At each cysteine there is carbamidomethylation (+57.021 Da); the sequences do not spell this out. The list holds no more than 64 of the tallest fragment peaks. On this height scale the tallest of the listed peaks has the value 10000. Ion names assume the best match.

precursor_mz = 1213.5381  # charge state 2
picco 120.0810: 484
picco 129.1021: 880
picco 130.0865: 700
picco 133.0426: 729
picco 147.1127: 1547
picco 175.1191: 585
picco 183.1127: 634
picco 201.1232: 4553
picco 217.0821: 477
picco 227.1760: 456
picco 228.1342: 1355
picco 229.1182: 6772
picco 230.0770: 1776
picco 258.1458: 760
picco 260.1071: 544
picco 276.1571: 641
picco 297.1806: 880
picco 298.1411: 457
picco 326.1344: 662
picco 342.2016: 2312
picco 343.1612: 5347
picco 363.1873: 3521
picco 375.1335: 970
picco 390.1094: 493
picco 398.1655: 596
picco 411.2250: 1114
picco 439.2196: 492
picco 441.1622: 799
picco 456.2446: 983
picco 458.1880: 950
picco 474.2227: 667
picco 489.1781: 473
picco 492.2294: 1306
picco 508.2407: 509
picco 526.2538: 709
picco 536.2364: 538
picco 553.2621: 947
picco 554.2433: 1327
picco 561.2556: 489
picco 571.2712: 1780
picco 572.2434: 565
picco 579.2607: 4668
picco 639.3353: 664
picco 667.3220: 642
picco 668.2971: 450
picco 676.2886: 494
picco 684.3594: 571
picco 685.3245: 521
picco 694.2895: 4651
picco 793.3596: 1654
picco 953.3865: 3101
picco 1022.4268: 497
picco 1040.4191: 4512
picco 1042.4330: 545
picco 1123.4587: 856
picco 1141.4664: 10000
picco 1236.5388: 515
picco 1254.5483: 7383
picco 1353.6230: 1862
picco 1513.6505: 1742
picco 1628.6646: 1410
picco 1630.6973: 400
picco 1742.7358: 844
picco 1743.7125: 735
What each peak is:
129.1021 → y1-H2O
130.0865 → y1-NH3
133.0426 → immonium C(cam)
147.1127 → y1
201.1232 → a2
217.0821 → internal SE
227.1760 → internal LL
228.1342 → internal LN
229.1182 → b2
230.0770 → internal ND
258.1458 → y2-H2O
260.1071 → internal CV
276.1571 → y2
342.2016 → b3
343.1612 → internal LND
363.1873 → y3
375.1335 → internal DCV
390.1094 → internal NDC
439.2196 → b4-NH3
456.2446 → b4
458.1880 → internal DLND
474.2227 → y4-H2O
489.1781 → internal NDCV
492.2294 → y4
553.2621 → b5-H2O
554.2433 → b5-NH3
561.2556 → y5-H2O
571.2712 → b5
579.2607 → y5
684.3594 → b6
694.2895 → y6
793.3596 → y7
953.3865 → y8
1040.4191 → y9
1123.4587 → y10-H2O
1141.4664 → y10
1236.5388 → y11-H2O
1254.5483 → y11
1353.6230 → y12
1513.6505 → y13
1628.6646 → y14
Best candidate: DLLNDLNDCVITSCVDSESEK (confidence 99%)
Monoisotopic mass: 2425.0625 Da; Mass error: -0.3 ppm; Share of listed intensity explained: 86%; Bond coverage: 19 of 20

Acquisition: The study covers Spodoptera frugiperda and Trichoplusia ni. The sample: strain: Sf21; material: cells; extract: tryptic peptides, high pH reversed-phase prefractionated; method: MaxQuant Andromeda peak list, HCD FTMS. Digested with trypsin. Charge deconvolution was applied to those fragments whose charge was readable.